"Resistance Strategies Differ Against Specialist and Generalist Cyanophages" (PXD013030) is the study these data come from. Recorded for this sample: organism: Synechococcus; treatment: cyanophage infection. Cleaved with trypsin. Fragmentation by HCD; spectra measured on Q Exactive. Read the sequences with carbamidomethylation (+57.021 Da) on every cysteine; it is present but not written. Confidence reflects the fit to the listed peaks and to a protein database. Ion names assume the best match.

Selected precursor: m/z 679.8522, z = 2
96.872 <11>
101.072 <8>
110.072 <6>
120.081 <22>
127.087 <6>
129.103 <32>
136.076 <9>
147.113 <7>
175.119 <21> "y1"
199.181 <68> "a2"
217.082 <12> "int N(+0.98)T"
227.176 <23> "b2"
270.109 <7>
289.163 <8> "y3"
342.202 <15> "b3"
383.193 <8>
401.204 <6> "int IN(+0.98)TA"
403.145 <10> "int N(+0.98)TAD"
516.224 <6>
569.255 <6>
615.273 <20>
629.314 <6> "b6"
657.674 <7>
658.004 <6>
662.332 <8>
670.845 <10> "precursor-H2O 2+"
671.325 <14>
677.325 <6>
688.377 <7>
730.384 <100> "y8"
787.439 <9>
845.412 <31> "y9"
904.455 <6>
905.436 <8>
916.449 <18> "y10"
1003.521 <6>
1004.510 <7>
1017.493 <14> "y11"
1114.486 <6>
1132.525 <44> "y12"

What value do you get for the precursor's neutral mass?
1357.690 Da = 2 × (m/z − 1.00728).

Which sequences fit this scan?
LIN(+0.98)TADPSTGVGGR
Assignment confidence: 99%

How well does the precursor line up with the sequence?
The error is +4.5 ppm relative to the theoretical m/z of 679.8492.

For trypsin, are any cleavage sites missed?
It has none.

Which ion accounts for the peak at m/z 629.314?
The m/z 629.314 peak is b6, meaning the first 6 residues (LINTAD), charge 1+.